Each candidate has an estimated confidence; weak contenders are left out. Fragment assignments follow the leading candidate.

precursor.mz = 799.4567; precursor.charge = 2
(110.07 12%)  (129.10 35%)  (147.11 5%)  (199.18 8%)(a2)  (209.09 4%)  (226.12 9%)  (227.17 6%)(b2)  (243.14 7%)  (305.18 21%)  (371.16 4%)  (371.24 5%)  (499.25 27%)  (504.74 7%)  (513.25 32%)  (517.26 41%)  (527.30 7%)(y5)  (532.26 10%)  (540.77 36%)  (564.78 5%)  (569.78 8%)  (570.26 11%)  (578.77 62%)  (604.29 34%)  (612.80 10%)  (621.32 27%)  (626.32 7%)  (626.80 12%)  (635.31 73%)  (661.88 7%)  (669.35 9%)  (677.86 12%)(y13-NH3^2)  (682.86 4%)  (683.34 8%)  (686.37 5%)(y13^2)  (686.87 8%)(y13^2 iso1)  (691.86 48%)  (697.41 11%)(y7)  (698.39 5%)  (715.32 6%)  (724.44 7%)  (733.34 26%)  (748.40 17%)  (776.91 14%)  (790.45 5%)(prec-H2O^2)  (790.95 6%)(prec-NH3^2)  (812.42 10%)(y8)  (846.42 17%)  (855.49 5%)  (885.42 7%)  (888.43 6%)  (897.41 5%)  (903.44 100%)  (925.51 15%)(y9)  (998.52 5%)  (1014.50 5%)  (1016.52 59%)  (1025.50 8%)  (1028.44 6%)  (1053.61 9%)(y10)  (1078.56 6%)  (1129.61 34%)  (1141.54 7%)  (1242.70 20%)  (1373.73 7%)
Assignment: LLGNFKLDGISPAPR (high)
Chemical formula: C73H120N20O20
Monoisotopic mass: 1596.8988 Da
Precursor error: +0.0 ppm
Intensity explained: 10%
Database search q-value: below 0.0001
From protein: Chaperone protein DnaK (dnaK, B2UKV6)
Protein positions: 450-464
Organism: Akkermansia muciniphila
Probably mixed in: KNKWMAEHMLLLGIESPDGTK (3+), giving 147.11 (y1); 243.14 (b2); 305.18 (y3); 371.24 (b3); 517.26 (y5); 604.29 (y6); 733.34 (y7); 846.42 (y8); 888.43 (b7); 903.44 (y9); 1016.52 (y10); 1025.50 (b8); 1129.61 (y11); 1242.70 (y12); 1373.73 (y13)

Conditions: The sample under study is from Akkermansia muciniphila ATCC BAA-835. Conditions of this sample: strain: MucT (ATCC BAA-835); material: cells; medium: basal medium; treatment: vehicle control; time: 21 h. The enzyme used for digestion was trypsin. Data were collected with HCD fragmentation on Orbitrap Exploris 480.